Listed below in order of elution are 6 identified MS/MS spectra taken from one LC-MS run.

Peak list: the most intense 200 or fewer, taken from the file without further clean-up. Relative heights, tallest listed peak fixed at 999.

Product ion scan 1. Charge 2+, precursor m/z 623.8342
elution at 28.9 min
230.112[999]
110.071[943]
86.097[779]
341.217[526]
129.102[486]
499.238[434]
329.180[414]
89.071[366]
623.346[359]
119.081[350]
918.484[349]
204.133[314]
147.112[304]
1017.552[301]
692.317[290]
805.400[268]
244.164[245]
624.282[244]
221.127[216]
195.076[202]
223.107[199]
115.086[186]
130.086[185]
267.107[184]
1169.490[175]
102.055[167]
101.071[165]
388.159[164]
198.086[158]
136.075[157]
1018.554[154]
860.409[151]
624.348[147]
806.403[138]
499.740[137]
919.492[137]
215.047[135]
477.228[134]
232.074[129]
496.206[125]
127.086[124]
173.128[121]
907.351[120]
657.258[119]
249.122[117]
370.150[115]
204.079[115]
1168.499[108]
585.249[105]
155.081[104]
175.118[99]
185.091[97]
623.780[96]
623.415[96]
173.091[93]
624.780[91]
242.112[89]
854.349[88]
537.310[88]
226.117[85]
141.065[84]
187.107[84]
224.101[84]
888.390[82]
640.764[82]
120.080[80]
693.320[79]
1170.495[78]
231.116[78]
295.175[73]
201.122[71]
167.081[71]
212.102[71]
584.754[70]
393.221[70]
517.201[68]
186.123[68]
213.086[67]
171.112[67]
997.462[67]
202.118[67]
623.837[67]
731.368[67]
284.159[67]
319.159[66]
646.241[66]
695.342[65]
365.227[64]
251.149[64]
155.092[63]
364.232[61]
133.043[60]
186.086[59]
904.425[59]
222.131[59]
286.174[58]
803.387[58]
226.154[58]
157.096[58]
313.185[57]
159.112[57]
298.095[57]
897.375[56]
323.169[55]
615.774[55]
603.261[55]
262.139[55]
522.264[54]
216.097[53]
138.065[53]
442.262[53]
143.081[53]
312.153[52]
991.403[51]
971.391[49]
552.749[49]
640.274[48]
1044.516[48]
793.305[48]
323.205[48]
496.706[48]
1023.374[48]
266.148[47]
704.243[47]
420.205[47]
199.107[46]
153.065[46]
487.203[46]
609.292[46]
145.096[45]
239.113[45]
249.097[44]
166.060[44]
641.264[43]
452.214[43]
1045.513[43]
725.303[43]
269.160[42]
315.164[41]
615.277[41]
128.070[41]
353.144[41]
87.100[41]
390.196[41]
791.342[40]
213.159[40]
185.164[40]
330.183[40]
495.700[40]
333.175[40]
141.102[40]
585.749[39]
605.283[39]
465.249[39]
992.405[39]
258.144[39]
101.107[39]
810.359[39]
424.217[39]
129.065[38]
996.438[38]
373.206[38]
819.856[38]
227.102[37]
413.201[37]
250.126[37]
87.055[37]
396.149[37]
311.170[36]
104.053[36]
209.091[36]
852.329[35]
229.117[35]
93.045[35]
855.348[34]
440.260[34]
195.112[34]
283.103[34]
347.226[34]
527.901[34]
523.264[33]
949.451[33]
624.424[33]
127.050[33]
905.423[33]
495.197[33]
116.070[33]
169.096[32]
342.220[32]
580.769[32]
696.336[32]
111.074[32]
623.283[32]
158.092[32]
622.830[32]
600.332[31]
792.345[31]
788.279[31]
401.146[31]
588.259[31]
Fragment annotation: 86.097 (imm. L/I), 87.100 (imm. L/I isotope), 101.071 (imm. Q), 101.107 (imm. K), 129.102 (y1-H2O), 130.086 (y1-NH3), 147.112 (y1), 202.118 (a2), 212.102 (b2-H2O), 213.086 (b2-NH3), 230.112 (b2), 231.116 (b2 isotope), 262.139 (y2), 311.170 (b3-H2O), 312.153 (b3-NH3), 329.180 (b3), 330.183 (b3 isotope), 341.217 (internal QVI), 342.220 (internal QVI isotope), 390.196 (y3), 442.262 (b4), 477.228 (y4), 588.259 (y5-NH3), 605.283 (y5), 623.837 (precursor^2), 692.317 (y6), 693.320 (y6 isotope), 805.400 (y7), 806.403 (y7 isotope), 918.484 (y8), 919.492 (y8 isotope), 1017.552 (y9), 1018.554 (y9 isotope)
Rank 1: TQVILSQSQDK
Conf.: 99%

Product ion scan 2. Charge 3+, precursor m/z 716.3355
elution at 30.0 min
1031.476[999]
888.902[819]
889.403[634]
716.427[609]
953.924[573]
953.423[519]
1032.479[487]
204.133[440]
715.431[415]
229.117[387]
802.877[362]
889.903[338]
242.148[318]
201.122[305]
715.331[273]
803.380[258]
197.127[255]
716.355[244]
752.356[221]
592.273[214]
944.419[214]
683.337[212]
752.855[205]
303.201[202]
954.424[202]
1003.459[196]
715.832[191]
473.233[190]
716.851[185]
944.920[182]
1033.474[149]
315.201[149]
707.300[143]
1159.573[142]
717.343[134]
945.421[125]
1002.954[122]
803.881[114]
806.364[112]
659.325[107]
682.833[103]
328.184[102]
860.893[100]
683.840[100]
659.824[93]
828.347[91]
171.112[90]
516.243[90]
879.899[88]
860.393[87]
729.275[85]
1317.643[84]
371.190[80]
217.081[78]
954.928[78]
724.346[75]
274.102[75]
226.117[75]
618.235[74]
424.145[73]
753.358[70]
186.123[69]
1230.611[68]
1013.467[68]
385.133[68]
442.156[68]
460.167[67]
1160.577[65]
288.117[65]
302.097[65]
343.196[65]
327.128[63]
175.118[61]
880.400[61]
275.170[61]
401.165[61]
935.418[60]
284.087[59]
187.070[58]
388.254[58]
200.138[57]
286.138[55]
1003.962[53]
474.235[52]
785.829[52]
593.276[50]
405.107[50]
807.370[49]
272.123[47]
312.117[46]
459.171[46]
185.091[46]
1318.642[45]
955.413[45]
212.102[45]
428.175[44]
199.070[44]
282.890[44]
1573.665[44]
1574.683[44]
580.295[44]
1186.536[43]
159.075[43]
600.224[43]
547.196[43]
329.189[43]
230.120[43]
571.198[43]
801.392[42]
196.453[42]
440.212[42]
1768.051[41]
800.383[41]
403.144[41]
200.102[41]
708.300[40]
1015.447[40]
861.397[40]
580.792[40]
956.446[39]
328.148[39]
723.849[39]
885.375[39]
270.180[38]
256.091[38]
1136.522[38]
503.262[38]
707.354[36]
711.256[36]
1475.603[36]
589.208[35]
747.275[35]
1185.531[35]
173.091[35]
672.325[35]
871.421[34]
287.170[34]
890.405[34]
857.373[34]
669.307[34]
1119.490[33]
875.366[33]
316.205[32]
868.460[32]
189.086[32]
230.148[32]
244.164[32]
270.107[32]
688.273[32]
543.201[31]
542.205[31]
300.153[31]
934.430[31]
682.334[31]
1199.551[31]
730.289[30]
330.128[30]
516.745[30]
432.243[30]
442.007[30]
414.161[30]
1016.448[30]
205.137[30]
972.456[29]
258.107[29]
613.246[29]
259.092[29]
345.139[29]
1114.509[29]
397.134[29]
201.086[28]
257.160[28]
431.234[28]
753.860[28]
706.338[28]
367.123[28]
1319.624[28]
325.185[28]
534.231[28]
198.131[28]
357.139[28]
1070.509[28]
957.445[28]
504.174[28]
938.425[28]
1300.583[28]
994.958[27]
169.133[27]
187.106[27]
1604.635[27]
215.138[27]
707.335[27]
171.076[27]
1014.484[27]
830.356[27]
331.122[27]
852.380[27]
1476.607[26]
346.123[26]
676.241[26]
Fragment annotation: 159.075 (internal TG), 171.112 (internal AV), 186.123 (y2-H2O), 187.070 (internal EG), 187.106 (y2-NH3), 189.086 (internal DT-CO), 199.070 (internal DT-H2O), 200.138 (internal AK), 201.122 (internal VE-CO), 204.133 (y2), 205.137 (y2 isotope), 217.081 (internal DT), 226.117 (internal PQ), 229.117 (internal VE), 230.120 (internal VE isotope), 242.148 (b3), 256.091 (internal GDT-H2O), 270.107 (internal TGE-H2O), 274.102 (internal GDT), 284.087 (internal EGD-H2O), 286.138 (internal VEG), 287.170 (internal SAK), 288.117 (internal TGE), 300.153 (internal AVE), 302.097 (internal EGD), 303.201 (y3), 325.185 (internal PQV), 331.122 (internal GDTG), 343.196 (a4), 345.139 (internal GESA), 371.190 (b4), 401.165 (internal VEGD), 403.144 (internal EGDT), 405.107 (internal DC[Carbamidomethyl]E), 432.243 (y4), 440.212 (internal PQVD), 504.174 (internal VDC[Carbamidomethyl]E), 516.243 (y9^2), 516.745 (y9^2 isotope), 580.295 (y10^2), 580.792 (y10^2 isotope), 592.273 (y5), 593.276 (y5 isotope), 659.325 (y12^2), 659.824 (y12^2 isotope), 707.300 (y6), 708.300 (y6 isotope), 723.849 (y13^2), 752.356 (y14^2), 752.855 (y14^2 isotope), 753.358 (y14^2 2nd isotope), 753.860 (y14^2 3rd isotope), 802.877 (y15^2), 803.380 (y15^2 isotope), 803.881 (y15^2 2nd isotope), 806.364 (y7), 807.370 (y7 isotope), 830.356 (b9), 860.393 (y16^2), 860.893 (y16^2 isotope), 861.397 (y16^2 2nd isotope), 879.899 (y17-H2O^2), 880.400 (y17-H2O^2 isotope), 888.902 (y17^2), 889.403 (y17^2 isotope), 889.903 (y17^2 2nd isotope), 890.405 (y17^2 3rd isotope), 934.430 (y8), 944.419 (y18-H2O^2), 944.920 (y18-H2O^2 isotope), 945.421 (y18-H2O^2 2nd isotope), 953.423 (y18^2), 953.924 (y18^2 isotope), 954.424 (y18^2 2nd isotope), 954.928 (y18^2 3rd isotope), 1002.954 (y19^2), 1003.459 (y19^2 isotope), 1003.962 (y19^2 2nd isotope), 1013.467 (y9-H2O), 1031.476 (y9), 1032.479 (y9 isotope), 1033.474 (y9 2nd isotope), 1159.573 (y10), 1160.577 (y10 isotope), 1230.611 (y11), 1317.643 (y12), 1318.642 (y12 isotope)
Rank 1: AAVEGDTGESAKPQVDC[Carbamidomethyl]EVGK
Conf.: 99%

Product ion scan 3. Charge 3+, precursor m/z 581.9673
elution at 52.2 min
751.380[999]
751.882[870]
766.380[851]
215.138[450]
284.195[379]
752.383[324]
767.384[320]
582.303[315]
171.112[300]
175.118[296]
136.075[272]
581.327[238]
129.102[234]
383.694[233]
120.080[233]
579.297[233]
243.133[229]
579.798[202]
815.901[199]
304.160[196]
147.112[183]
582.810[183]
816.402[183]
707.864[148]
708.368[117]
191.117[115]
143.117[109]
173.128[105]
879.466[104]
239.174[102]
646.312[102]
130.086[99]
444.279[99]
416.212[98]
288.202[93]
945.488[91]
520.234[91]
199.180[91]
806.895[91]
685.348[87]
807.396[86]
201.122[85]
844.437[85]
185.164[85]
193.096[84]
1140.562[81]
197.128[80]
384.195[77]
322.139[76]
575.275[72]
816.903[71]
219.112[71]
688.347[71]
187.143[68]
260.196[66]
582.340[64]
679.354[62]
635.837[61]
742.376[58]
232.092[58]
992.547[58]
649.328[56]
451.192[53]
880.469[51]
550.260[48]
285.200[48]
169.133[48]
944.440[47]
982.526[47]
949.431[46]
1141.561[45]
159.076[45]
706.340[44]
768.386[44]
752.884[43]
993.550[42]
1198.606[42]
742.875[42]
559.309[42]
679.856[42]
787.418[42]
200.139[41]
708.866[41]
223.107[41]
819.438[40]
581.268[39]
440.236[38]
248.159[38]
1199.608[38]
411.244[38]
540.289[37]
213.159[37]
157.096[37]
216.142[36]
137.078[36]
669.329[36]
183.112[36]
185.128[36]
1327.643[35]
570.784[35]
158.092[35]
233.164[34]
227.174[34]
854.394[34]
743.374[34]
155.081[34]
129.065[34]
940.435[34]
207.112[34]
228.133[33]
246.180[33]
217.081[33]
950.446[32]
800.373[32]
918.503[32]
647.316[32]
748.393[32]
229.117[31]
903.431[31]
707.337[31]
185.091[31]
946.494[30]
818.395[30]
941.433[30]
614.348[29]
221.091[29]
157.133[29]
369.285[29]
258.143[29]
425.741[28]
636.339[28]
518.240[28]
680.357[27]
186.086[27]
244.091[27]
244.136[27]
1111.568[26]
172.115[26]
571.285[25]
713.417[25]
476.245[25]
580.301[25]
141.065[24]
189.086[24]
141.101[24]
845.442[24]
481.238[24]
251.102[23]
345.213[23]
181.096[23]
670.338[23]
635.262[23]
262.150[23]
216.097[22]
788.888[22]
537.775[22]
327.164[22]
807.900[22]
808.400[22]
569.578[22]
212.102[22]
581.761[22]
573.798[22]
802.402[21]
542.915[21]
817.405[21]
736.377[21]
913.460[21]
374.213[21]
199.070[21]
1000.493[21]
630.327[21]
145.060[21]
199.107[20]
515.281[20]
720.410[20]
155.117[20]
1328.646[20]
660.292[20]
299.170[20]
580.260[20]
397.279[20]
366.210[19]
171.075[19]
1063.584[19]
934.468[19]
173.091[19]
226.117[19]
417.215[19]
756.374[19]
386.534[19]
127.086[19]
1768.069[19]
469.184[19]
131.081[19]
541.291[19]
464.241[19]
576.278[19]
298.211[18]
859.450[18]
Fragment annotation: 158.092 (y1-NH3), 175.118 (y1), 215.138 (a2), 216.142 (a2 isotope), 232.092 (internal SGS), 243.133 (b2), 244.136 (b2 isotope), 258.143 (internal GSL), 304.160 (y2), 481.238 (y8^2), 520.234 (y4), 570.784 (y10-NH3^2), 571.285 (y10-NH3^2 isotope), 579.297 (y10^2), 579.798 (y10^2 isotope), 580.301 (y10^2 2nd isotope), 635.262 (y5), 635.837 (y11^2), 636.339 (y11^2 isotope), 679.354 (y12^2), 679.856 (y12^2 isotope), 680.357 (y12^2 2nd isotope), 707.864 (y13^2), 708.368 (y13^2 isotope), 708.866 (y13^2 2nd isotope), 742.376 (y14-H2O^2), 742.875 (y14-H2O^2 isotope), 743.374 (y14-H2O^2 2nd isotope), 751.380 (y14^2), 751.882 (y14^2 isotope), 752.383 (y14^2 2nd isotope), 752.884 (y14^2 3rd isotope), 806.895 (y15-H2O^2), 807.396 (y15-H2O^2 isotope), 807.900 (y15-H2O^2 2nd isotope), 808.400 (y15-H2O^2 3rd isotope), 815.901 (y15^2), 816.402 (y15^2 isotope), 816.903 (y15^2 2nd isotope), 817.405 (y15^2 3rd isotope), 944.440 (y8-NH3), 1140.562 (y10-NH3), 1141.561 (y10-NH3 isotope)
Rank 1: LESGSLPVAVRDSEER
Conf.: 99%

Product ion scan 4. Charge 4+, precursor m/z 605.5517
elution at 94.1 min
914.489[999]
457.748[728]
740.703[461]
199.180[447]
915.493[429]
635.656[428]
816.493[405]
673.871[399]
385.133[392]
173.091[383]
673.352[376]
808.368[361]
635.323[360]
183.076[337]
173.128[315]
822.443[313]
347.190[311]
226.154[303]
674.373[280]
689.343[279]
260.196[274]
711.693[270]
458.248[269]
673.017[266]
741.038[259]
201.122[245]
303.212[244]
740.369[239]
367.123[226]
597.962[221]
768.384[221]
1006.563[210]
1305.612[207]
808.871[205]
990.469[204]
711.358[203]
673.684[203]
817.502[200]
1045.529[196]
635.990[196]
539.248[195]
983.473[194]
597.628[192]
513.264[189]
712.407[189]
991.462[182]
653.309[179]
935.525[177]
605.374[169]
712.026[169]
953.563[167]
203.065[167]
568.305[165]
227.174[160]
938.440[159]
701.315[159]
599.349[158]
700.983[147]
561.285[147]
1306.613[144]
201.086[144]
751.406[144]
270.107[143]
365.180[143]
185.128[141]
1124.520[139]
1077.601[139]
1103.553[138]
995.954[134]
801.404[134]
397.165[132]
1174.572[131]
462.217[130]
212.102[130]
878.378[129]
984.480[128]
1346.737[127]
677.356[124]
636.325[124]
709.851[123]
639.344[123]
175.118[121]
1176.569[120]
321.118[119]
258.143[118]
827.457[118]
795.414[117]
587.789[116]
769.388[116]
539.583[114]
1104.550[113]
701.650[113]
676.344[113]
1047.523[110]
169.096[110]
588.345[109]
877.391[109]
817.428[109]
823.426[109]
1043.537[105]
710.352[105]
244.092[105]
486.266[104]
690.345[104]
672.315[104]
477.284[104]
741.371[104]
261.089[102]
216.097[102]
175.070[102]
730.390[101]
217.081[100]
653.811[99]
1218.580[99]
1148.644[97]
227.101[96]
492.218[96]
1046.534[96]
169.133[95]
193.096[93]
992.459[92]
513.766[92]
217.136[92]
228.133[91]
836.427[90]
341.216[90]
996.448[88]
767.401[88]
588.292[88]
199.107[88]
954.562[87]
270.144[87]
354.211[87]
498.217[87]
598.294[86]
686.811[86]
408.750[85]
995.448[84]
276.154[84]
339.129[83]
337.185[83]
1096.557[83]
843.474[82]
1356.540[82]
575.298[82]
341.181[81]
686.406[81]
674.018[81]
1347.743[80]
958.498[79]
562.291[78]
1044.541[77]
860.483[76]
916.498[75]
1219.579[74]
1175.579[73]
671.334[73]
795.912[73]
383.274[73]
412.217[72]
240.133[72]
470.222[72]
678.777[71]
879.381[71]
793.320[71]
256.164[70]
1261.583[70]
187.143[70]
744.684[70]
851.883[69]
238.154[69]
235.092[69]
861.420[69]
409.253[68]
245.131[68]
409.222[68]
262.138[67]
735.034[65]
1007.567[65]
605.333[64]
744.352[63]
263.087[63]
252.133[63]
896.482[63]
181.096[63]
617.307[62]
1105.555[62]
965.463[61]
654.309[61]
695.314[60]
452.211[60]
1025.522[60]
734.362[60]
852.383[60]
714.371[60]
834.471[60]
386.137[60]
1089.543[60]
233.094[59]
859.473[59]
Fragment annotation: 173.091 (a2), 183.076 (b2-H2O), 201.086 (b2), 258.143 (y2-H2O), 270.107 (b3-H2O), 276.154 (y2), 347.190 (y3), 354.211 (internal PKQ), 383.274 (internal LLR), 385.133 (b4-H2O), 386.137 (b4-H2O isotope), 409.222 (y7^2), 457.748 (y8^2), 458.248 (y8^2 isotope), 462.217 (y4), 486.266 (internal LRSE), 498.217 (b5-H2O), 513.264 (y9-H2O^2), 513.766 (y9-H2O^2 isotope), 561.285 (y5), 562.291 (y5 isotope), 568.305 (internal PKQVD), 587.789 (y10^2), 588.292 (y10^2 isotope), 597.628 (y15^3), 597.962 (y15^3 isotope), 598.294 (y15^3 2nd isotope), 635.323 (y16^3), 635.656 (y16^3 isotope), 635.990 (y16^3 2nd isotope), 636.325 (y16^3 3rd isotope), 639.344 (internal PKQVDA), 653.309 (y11^2), 653.811 (y11^2 isotope), 654.309 (y11^2 2nd isotope), 671.334 (y6-H2O), 672.315 (y6-NH3), 673.017 (y17^3), 673.352 (y17^3 isotope), 673.684 (y17^3 2nd isotope), 674.018 (y17^3 3rd isotope), 689.343 (y6), 690.345 (y6 isotope), 709.851 (y12^2), 710.352 (y12^2 isotope), 711.358 (y18^3), 711.693 (y18^3 isotope), 712.026 (y18^3 2nd isotope), 740.369 (y19^3), 740.703 (y19^3 isotope), 741.038 (y19^3 2nd isotope), 741.371 (y19^3 3rd isotope), 767.401 (b7-H2O), 768.384 (b7-NH3), 769.388 (b7-NH3 isotope), 896.482 (y8-H2O), 914.489 (y8), 915.493 (y8 isotope), 916.498 (y8 2nd isotope), 983.473 (b9-H2O), 984.480 (b9-H2O isotope), 1025.522 (y9-H2O), 1043.537 (y9), 1044.541 (y9 isotope), 1096.557 (b10-H2O), 1174.572 (y10), 1175.579 (y10 isotope), 1305.612 (y11), 1306.613 (y11 isotope)
Rank 1: EASDLLRSELMMEPKQVDAEK
Conf.: 99%

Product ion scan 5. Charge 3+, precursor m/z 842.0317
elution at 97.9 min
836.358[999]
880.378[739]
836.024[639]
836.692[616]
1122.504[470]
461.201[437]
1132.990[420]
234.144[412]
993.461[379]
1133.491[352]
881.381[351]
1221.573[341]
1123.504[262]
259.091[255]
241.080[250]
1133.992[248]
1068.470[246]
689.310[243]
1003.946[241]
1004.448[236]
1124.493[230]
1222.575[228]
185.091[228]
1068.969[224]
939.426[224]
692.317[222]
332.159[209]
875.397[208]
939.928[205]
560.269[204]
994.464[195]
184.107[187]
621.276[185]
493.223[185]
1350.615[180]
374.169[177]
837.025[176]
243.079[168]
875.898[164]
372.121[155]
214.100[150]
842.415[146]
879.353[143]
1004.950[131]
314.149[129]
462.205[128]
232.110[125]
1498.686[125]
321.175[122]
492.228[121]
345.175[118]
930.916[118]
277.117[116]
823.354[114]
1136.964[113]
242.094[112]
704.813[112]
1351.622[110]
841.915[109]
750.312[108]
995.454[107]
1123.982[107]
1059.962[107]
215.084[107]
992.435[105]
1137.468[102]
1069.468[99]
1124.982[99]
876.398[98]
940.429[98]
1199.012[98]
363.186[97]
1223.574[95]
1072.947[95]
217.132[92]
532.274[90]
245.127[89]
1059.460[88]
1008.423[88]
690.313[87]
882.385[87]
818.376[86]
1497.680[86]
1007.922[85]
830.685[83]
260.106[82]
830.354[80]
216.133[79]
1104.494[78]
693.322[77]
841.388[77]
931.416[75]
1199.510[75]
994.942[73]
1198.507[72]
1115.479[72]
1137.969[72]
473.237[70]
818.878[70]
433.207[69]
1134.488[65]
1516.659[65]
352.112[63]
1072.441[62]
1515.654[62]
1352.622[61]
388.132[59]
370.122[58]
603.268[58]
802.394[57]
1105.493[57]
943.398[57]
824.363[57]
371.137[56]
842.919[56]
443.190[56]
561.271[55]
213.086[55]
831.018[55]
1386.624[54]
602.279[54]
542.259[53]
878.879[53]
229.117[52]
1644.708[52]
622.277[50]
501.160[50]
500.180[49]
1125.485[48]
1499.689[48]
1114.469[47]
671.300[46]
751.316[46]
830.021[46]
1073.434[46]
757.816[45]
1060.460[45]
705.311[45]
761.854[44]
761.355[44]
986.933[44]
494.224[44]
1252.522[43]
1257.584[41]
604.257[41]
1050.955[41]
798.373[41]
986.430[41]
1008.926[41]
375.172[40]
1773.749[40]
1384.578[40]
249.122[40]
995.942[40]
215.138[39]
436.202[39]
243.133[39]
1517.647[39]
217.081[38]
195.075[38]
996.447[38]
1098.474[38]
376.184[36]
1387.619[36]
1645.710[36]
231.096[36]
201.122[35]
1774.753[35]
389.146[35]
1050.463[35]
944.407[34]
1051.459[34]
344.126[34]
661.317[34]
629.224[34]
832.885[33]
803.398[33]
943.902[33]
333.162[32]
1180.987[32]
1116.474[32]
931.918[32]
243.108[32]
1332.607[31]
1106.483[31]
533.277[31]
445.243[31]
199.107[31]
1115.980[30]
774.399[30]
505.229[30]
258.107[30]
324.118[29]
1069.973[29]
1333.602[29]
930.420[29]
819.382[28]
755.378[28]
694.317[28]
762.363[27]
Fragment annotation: 215.138 (internal LE-CO), 216.133 (y2-H2O), 217.081 (internal ES), 231.096 (internal EE-CO), 232.110 (a2), 234.144 (y2), 241.080 (internal EE-H2O), 242.094 (b2-H2O), 243.079 (b2-NH3), 243.108 (internal QN), 243.133 (internal LE), 258.107 (internal EQ), 259.091 (internal EE), 260.106 (b2), 345.175 (y3-H2O), 363.186 (y3), 370.122 (internal EEE-H2O), 371.137 (b3-H2O), 372.121 (b3-NH3), 374.169 (internal EML), 375.172 (internal EML isotope), 388.132 (internal EEE), 389.146 (b3), 492.228 (y4), 500.180 (b4-H2O), 501.160 (b4-NH3), 621.276 (y5), 622.277 (y5 isotope), 629.224 (b5-H2O), 704.813 (y11^2), 705.311 (y11^2 isotope), 750.312 (y6), 751.316 (y6 isotope), 757.816 (b12-H2O^2), 761.355 (y12^2), 761.854 (y12^2 isotope), 762.363 (y12^2 2nd isotope), 818.376 (y13^2), 818.878 (y13^2 isotope), 819.382 (y13^2 2nd isotope), 836.024 (precursor-H2O^3), 836.358 (precursor-H2O^3 isotope), 836.692 (precursor-H2O^3 2nd isotope), 837.025 (precursor-H2O^3 3rd isotope), 875.397 (y14^2), 875.898 (y14^2 isotope), 876.398 (y14^2 2nd isotope), 878.879 (b14-H2O^2), 879.353 (y7), 930.420 (y15-H2O^2), 930.916 (y15-NH3^2), 931.416 (y15-NH3^2 isotope), 931.918 (y15-NH3^2 2nd isotope), 939.426 (y15^2), 939.928 (y15^2 isotope), 940.429 (y15^2 2nd isotope), 943.398 (b15-H2O^2), 943.902 (b15-H2O^2 isotope), 944.407 (b15-H2O^2 2nd isotope), 992.435 (y8), 994.942 (y16-H2O^2), 1003.946 (y16^2), 1004.448 (y16^2 isotope), 1004.950 (y16^2 2nd isotope), 1007.922 (b16-H2O^2), 1008.423 (b16-H2O^2 isotope), 1008.926 (b16-H2O^2 2nd isotope), 1059.460 (y17-H2O^2), 1059.962 (y17-H2O^2 isotope), 1060.460 (y17-H2O^2 2nd isotope), 1068.470 (y17^2), 1068.969 (y17^2 isotope), 1069.468 (y17^2 2nd isotope), 1069.973 (y17^2 3rd isotope), 1072.441 (b17-H2O^2), 1072.947 (b17-H2O^2 isotope), 1123.982 (y18-H2O^2), 1124.493 (y18-H2O^2 isotope), 1132.990 (y18^2), 1133.491 (y18^2 isotope), 1133.992 (y18^2 2nd isotope), 1134.488 (y18^2 3rd isotope), 1136.964 (b18-H2O^2), 1137.468 (b18-H2O^2 isotope), 1137.969 (b18-H2O^2 2nd isotope), 1198.507 (y19^2), 1199.012 (y19^2 isotope), 1199.510 (y19^2 2nd isotope), 1252.522 (y10), 1384.578 (b11-NH3)
Rank 1: QMEEEQNNLREMLEEEEESK
Conf.: 99%
Probable second peptide in the scan: SPFEVEIGMAQGDSSK, charge 2, m/z 841.39; its peaks: 185.091 (b2), 321.175 (y3), 332.159 (b3), 436.202 (y4), 461.201 (b4), 493.223 (y5), 560.269 (b5), 689.310 (b6), 692.317 (y7), 802.394 (b7), 823.354 (y8), 880.378 (y9), 993.461 (y10), 1122.504 (y11), 1221.573 (y12), 1350.615 (y13), 1497.680 (y14)

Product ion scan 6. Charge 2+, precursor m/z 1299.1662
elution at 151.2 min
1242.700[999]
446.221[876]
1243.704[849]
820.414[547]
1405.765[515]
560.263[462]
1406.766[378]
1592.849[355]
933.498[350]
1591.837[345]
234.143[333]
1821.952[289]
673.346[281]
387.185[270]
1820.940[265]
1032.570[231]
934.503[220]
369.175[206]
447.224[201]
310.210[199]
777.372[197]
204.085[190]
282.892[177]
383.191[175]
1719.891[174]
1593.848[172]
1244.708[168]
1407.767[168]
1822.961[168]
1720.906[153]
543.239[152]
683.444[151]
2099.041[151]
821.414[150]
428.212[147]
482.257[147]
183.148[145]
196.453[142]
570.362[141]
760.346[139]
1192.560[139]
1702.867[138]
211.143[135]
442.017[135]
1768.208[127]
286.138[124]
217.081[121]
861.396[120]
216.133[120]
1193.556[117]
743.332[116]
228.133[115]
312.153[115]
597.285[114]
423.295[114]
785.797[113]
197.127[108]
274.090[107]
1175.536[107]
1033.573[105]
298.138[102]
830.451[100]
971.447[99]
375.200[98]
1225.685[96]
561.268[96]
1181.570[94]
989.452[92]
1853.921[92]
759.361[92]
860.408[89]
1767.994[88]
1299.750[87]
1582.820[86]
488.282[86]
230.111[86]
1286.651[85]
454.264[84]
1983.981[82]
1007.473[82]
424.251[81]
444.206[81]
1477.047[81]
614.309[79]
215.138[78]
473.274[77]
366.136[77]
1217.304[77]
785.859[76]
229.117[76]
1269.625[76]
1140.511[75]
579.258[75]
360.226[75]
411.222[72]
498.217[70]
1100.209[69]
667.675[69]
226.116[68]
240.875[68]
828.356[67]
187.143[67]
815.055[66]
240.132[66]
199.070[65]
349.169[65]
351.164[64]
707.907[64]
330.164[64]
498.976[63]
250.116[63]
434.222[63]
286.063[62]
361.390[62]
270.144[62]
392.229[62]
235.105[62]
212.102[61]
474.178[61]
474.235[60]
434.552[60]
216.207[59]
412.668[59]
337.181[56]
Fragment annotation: 183.148 (internal PI-CO), 187.143 (internal TL-CO), 197.127 (internal TL-H2O), 199.070 (internal DT-H2O), 211.143 (internal PI), 212.102 (internal NP), 215.138 (internal TL), 216.133 (y2-H2O), 217.081 (internal DT), 228.133 (internal LN), 230.111 (internal TQ), 234.143 (y2), 286.138 (b3), 310.210 (internal PIV), 312.153 (internal DTL-H2O), 330.164 (internal DTL), 349.169 (y3), 360.226 (internal VIF), 369.175 (b4-H2O), 375.200 (internal FLN), 387.185 (b4), 423.295 (internal PIVI), 428.212 (y4-H2O), 444.206 (internal DTLN), 446.221 (y4), 447.224 (y4 isotope), 473.274 (internal YPIV), 482.257 (b5-H2O), 488.282 (internal IFLN), 543.239 (y5-NH3), 560.263 (y5), 561.268 (y5 isotope), 570.362 (internal PIVIF), 597.285 (b6-NH3), 614.309 (b6), 673.346 (y6), 683.444 (internal PIVIFL), 759.361 (b7-H2O), 760.346 (b7-NH3), 777.372 (b7), 820.414 (y7), 821.414 (y7 isotope), 860.408 (b8-H2O), 861.396 (b8-NH3), 933.498 (y8), 934.503 (y8 isotope), 989.452 (b9-NH3), 1032.570 (y9), 1033.573 (y9 isotope), 1175.536 (b10-NH3), 1192.560 (b10), 1193.556 (b10 isotope), 1225.685 (y11-NH3), 1242.700 (y11), 1243.704 (y11 isotope), 1244.708 (y11 2nd isotope), 1405.765 (y12), 1406.766 (y12 isotope), 1407.767 (y12 2nd isotope), 1591.837 (y13), 1592.849 (y13 isotope), 1593.848 (y13 2nd isotope), 1702.867 (y14-NH3), 1719.891 (y14), 1720.906 (y14 isotope), 1820.940 (y15), 1821.952 (y15 isotope), 1822.961 (y15 2nd isotope)
Rank 1: AVDTLNYTQWYPIVIFLNPDSK
Conf.: 99%

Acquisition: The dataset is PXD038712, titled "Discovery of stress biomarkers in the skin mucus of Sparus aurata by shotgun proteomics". Species sampled: Sparus aurata. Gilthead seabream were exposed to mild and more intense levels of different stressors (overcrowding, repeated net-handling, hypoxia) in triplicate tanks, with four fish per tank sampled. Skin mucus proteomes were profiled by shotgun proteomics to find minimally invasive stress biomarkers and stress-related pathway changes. Sample conditions: material: skin mucus; treatment: hypoxia. The peptides come from proteins digested with trypsin. Source instrument: Q Exactive.